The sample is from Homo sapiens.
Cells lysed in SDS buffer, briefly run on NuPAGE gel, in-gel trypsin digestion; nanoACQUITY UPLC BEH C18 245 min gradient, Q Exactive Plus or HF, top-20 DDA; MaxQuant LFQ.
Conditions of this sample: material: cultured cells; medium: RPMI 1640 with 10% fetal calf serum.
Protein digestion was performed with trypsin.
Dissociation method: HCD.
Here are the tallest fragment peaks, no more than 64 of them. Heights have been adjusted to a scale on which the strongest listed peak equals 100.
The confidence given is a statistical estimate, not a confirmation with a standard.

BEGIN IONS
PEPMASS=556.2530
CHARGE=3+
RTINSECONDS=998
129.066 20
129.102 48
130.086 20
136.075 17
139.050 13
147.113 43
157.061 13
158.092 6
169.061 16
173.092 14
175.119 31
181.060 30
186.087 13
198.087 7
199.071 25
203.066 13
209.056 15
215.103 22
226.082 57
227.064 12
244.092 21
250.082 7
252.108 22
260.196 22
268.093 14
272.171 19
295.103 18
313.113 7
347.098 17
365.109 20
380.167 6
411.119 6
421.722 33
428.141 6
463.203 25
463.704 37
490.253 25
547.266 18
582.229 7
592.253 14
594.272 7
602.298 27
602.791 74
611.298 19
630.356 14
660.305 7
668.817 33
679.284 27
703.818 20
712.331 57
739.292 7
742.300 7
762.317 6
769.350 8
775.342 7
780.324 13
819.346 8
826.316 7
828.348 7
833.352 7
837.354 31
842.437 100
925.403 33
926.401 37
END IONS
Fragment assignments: y_1 (147.11), y_2 (260.20), y_5 (630.36), y_7 (842.44), y_7²⁺ (421.72), y_8²⁺ (490.25), y_9²⁺ (547.27), y_10²⁺ (611.30), y_11²⁺ (668.82), y_12²⁺ (712.33), y_13²⁺ (769.35), b_2 (244.09), y_1-H2O (129.10), y_1-NH3 (130.09), y_10-H2O²⁺ (602.30), y_10-NH3²⁺ (602.79), y_11-NH3²⁺ (660.31), y_12-NH3²⁺ (703.82), b_2-H2O (226.08), b_2-NH3 (227.06), b_3-H2O (313.11), b_4-H2O (428.14), int SD (203.07), int NH (252.11), int QNH (380.17)
Proposed sequence: ENSDQNHPDNQQLK (confidence 99%)
Elemental formula: C66H103N23O28; Calculated monoisotopic mass: 1665.7343 Da; Precursor mass error: +1.7 ppm; Matched intensity: 53%; Taxon: Homo sapiens; Observed mass: 1665.737 Da